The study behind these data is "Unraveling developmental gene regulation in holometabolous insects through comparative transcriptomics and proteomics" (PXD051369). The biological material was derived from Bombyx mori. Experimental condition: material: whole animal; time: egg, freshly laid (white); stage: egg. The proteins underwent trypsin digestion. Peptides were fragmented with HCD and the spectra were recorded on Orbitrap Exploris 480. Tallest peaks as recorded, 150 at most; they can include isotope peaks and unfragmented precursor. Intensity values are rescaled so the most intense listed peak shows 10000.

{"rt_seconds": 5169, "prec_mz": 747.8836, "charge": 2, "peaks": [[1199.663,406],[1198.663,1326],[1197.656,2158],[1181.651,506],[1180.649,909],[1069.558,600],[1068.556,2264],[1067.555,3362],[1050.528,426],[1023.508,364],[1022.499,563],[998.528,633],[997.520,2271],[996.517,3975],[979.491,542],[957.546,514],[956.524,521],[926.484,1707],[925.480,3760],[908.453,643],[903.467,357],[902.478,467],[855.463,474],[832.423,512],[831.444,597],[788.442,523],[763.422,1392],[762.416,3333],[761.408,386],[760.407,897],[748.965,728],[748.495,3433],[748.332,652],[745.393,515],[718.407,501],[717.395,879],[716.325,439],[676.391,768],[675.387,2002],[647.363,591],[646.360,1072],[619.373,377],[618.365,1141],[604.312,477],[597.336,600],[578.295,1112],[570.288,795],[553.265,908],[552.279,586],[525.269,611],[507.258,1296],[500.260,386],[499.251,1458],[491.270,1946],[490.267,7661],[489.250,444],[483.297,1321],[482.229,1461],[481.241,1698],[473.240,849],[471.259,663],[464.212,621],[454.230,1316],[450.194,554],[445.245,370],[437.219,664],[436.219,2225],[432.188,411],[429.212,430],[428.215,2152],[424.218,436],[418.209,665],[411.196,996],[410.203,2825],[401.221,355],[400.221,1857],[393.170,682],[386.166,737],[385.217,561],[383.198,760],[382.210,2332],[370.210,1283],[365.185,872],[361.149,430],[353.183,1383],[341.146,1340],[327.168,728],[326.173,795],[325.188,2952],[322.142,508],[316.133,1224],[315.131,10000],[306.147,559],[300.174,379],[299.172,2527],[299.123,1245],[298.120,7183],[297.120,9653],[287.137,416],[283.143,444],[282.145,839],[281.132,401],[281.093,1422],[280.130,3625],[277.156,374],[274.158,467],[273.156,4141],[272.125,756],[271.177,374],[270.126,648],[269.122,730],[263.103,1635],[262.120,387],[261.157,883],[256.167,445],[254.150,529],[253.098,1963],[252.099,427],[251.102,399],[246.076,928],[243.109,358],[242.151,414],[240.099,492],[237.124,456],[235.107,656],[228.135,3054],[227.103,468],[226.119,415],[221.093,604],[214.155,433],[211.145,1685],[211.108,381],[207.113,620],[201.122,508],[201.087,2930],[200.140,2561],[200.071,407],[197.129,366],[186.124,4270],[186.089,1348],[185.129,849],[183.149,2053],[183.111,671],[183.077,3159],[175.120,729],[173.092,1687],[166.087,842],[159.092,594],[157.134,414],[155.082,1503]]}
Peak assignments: 157.134: int. LA-CO, 166.087: y1, 173.092: a2, 183.077: b2-H2O, 183.149: int. PI-CO, 185.129: int. LA, 186.089: int. AN, 186.124: int. GK, 200.140: int. NL-CO, 201.087: b2, 207.113: int. AY-CO, 211.145: int. PI, 228.135: int. NL, 235.107: int. AY, 251.102: int. YS, 256.167: int. LAA, 262.120: y2-H2O, 263.103: y2-NH3, 273.156: int. SGK, 274.158: int. SGK isotope, 280.130: y2, 281.132: y2 isotope, 287.137: a3, 297.120: b3-H2O, 299.172: int. ANL, 300.174: int. ANL isotope, 306.147: int. AAY, 315.131: b3, 316.133: b3 isotope, 322.142: int. AYS, 325.188: int. PIN, 370.210: int. ANLA, 400.221: a4, 401.221: a4 isotope, 410.203: b4-H2O, 428.215: b4, 436.219: int. YSGK, 437.219: int. YSGK isotope, 471.259: a5, 473.240: y4-NH3, 481.241: b5-H2O, 482.229: b5-NH3, 490.267: y4, 491.270: y4 isotope, 499.251: b5, 552.279: b6-H2O, 553.265: b6-NH3, 570.288: b6, 618.365: y5, 619.373: y5 isotope, 675.387: y6, 676.391: y6 isotope, 716.325: b7-NH3, 745.393: y7-NH3, 762.416: y7, 763.422: y7 isotope, 908.453: y8-NH3, 925.480: y8, 926.484: y8 isotope, 979.491: y9-NH3, 996.517: y9, 997.520: y9 isotope, 998.528: y9 2nd isotope, 1050.528: y10-NH3, 1067.555: y10, 1068.556: y10 isotope, 1069.558: y10 2nd isotope, 1180.649: y11, 1181.651: y11 isotope
Call: EANLAAYSGKPINF (99%)
Calculated mass: 1493.7514 Da; Precursor error: +0.8 ppm; Explained intensity: 65%; Bond coverage: 11 of 13; Observed mass: 1493.753 Da